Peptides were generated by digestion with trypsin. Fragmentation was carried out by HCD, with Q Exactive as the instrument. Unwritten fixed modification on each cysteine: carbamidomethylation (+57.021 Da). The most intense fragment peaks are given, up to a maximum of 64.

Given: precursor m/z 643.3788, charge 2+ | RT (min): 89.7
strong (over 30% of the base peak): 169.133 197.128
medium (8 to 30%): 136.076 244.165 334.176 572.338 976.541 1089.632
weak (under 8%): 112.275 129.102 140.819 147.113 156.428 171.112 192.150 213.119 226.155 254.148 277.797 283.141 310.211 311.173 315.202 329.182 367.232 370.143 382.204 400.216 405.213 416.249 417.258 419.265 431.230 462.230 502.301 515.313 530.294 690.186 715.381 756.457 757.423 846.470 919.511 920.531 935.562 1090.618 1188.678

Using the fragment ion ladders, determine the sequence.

The precursor's neutral mass is 1284.743 Da, given m/z 643.3788 and charge 2+.

y series read C-terminus first; origin at water plus a proton (19.018):
y1 147.113: +128.095 = K
y2 244.165: +97.052 = P
y3 315.202: +71.037 = A
y4 416.249: +101.047 = T
y5 515.313: +99.064 = V
y6 572.338: +57.025 = G
y8 756.457: +184.119 = maybe A + L/I; order not shown
y9 919.511: +163.054 = Y
y10 976.541: +57.030 = G
y11 1089.632: +113.091 = L/I
Step from the last y ion to MH+: 196.12 = maybe P + V; order not shown

b series read N-terminus first; origin at a proton (1.007):
b2 197.128: +196.121 = maybe P + V; order not shown
b3 310.211: +113.083 = L/I
b4 367.232: +57.021 = G
b5 530.294: +163.062 = Y

From these steps alone: <gap 196.121>LGY<gap 184.119>GVTAPK. Mass does not tell L from I, so L stands for either.

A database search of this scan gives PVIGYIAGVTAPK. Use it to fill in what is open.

196.121: PV, 196.121 by calculation
184.119: IA, 184.121 by calculation
Calculated mass 1284.744 Da; observed 1284.743 Da.

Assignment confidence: 99%
Identified fragments: 169.133 a2, 197.128 b2, 244.165 y2, 976.541 y10, 1089.632 y11, 572.338 y6, 136.076 immonium Y, 334.176 internal-IGY, 756.457 y8, 416.249 y4, 226.155 y2-H2O, 315.202 y3, 310.211 b3, 367.232 b4, 147.113 y1, 502.301 a5, 129.102 y1-H2O, 530.294 b5, 405.213 internal-GYIA, 919.511 y9, 171.112 internal-IG, 329.182 internal-AGVT, 515.313 y5